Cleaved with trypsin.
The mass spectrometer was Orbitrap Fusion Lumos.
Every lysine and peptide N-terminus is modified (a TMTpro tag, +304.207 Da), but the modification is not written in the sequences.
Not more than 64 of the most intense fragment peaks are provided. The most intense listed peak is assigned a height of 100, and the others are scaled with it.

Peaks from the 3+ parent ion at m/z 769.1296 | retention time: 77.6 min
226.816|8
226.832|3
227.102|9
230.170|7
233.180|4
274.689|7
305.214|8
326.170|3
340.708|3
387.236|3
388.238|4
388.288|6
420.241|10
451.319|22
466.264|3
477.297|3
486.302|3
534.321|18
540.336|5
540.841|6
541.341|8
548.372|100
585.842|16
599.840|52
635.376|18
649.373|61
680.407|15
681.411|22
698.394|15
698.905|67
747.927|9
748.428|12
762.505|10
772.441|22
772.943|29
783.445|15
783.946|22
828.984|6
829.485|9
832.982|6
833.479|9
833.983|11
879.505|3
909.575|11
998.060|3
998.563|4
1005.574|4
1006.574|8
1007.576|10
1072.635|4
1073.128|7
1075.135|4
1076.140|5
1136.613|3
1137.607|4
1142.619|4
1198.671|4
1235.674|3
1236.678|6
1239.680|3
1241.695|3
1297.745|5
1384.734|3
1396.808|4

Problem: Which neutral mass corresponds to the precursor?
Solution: That works out to 2304.367 Da: (m/z − 1.00728) × 3.

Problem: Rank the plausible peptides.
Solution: DKTNMVVFLTPK
ID confidence: confident, 99%
Close rivals: n/a

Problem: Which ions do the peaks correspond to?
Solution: 274.689: y2^2 | 305.214: whole tag | 420.241: b1 | 451.319: y1 | 477.297: b3^2 | 534.321: b4^2 | 548.372: y2 | 599.840: b5^2 | 649.373: b6^2 | 698.905: b7^2 | 762.505: y4 | 772.441: b8^2 | 772.943: b8^2 iso1 | 828.984: b9^2 | 829.485: b9^2 iso1 | 879.505: b10^2 | 909.575: y5 | 1198.671: b5 | 1297.745: b6 | 1396.808: b7

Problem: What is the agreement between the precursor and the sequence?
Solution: m/z calculated: 769.1305. Resulting error: -1.2 ppm.

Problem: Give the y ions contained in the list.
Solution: y1, y2, y4 and y5.